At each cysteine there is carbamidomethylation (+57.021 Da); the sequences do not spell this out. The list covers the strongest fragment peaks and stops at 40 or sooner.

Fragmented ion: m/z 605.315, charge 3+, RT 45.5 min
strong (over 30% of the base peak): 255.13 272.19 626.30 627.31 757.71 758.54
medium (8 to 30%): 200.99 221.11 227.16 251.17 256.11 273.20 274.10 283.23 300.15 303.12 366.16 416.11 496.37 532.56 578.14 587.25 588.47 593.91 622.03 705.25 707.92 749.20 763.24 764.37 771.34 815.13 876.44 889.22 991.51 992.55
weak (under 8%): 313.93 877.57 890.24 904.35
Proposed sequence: WITGDSYDLHPLLQR - 80%; alternatively WITGDSYDLHPILQR - 15%
Measured neutral mass: 1812.923 Da
Fragment annotation (first sequence): a2 272.19 | b2 300.15 | y2 303.12 | y5++ 313.93 | y3 416.11 | y8++ 496.37 | y9++ 578.14 | y5 626.30 | y5 iso1 627.31 | y13++ 757.71 | y6 763.24 | y7 876.44 | y8 991.51

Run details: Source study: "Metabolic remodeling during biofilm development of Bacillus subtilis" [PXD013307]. In terms of species, the sample is from Bacillus subtilis subsp. subtilis NCIB 3610 = ATCC 6051 = DSM 10. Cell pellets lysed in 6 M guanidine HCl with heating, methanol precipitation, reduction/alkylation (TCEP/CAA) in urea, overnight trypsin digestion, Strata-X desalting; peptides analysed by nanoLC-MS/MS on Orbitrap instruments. Proteins were proteolysed with trypsin. Fragmentation = HCD. Expect fragment mass errors of up to 0.5 m/z.